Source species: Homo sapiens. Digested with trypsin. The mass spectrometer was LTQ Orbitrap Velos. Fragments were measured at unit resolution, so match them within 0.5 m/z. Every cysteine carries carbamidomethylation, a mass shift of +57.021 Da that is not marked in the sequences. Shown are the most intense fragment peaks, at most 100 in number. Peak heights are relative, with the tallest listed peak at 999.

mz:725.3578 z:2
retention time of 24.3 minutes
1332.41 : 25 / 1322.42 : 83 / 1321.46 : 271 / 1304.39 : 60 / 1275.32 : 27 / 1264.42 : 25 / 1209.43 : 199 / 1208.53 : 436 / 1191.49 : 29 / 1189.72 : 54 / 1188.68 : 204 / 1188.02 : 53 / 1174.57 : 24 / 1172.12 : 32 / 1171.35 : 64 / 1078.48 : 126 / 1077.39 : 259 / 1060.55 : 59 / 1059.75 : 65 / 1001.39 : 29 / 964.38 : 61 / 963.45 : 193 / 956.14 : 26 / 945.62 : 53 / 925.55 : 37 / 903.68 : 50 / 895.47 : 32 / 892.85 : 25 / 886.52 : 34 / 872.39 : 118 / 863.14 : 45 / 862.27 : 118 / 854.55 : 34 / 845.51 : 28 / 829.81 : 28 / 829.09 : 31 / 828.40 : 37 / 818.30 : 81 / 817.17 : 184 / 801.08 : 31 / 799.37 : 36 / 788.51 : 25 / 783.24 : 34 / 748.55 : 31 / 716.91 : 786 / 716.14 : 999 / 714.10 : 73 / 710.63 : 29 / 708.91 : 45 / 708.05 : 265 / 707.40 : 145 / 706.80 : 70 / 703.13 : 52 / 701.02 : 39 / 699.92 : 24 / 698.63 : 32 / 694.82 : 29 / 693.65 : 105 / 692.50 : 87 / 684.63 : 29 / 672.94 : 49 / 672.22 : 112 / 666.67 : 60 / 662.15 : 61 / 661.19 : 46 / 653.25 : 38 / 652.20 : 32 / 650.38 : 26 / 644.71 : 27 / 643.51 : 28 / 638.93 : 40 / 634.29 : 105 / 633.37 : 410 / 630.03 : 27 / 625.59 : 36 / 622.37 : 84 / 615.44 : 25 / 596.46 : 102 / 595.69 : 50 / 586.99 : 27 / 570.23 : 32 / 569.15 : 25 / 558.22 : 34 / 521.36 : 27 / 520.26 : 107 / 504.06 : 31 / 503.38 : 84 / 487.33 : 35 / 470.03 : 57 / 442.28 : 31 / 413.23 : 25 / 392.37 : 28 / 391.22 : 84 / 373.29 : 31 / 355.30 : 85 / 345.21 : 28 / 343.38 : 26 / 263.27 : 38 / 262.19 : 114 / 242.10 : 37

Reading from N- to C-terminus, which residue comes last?
Arginine, symbol R.

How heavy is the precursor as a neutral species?
Subtract 1.00728 from the m/z and multiply the result by 2: 1448.701 Da.

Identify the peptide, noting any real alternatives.
1) KLMNTNDLEESR: 99%

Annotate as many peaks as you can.
y2 262.19, y3 391.22, y4 520.26, y5 633.37, y7 862.27, y8 963.45, y9 1077.39, y10 1208.53, b2 242.10, b4 487.33, b10 1188.68, y10-NH3 1191.49, b3-H2O 355.30, b5-H2O 570.23, b7-H2O 799.37, a3 345.21, parent-H2O^2 716.14, y3 isotope 392.37, y4 isotope 521.36, y5 isotope 634.29, y7 isotope 863.14, y8 isotope 964.38, y9 isotope 1078.48, b10 isotope 1189.72, y10 isotope 1209.43

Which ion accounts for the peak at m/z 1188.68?
m/z 1188.68 represents b10, namely the first 10 residues (KLMNTNDLEE), charge 1+.

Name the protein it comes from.
Legumain (LGMN, Q99538), residues 318 to 329.

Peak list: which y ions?
y2, y3, y4, y5, y7, y8, y9 and y10.

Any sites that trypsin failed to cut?
1 missed, following K1.